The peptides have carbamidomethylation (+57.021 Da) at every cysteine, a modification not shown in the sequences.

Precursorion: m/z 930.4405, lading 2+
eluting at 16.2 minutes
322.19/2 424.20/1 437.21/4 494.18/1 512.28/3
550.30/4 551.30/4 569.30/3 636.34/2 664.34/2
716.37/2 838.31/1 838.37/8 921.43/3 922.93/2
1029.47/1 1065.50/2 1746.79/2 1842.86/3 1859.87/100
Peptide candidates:
1. LAHDLNMYADFGPGPNK	99%
PTMs: none | Elemental formula: C83H122N22O25S | Theoretical neutral mass: 1858.8672 Da | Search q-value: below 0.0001 | From protein: Protein CWH43 (CWH43, P25618) | Protein's organism: Saccharomyces cerevisiae
Identified fragments:
- y5, 512.28
- y6, 569.30
- y7, 716.37
- y10, 1065.50
- y15²⁺, 838.37
- y16, 1746.79
- b3, 322.19
- b4, 437.21
- b5, 550.30
- b6, 664.34
- b9, 1029.47
- a6, 636.34
- p-H2O²⁺, 921.43
- p, 1859.87

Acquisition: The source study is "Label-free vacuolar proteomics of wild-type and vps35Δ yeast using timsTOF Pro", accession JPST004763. The sample was sourced from Saccharomyces cerevisiae. Sample details: strain: BY4741; material: isolated vacuoles; genotype: vps35 deletion; time: stationary phase. enzyme=trypsin. Recorded on timsTOF Pro.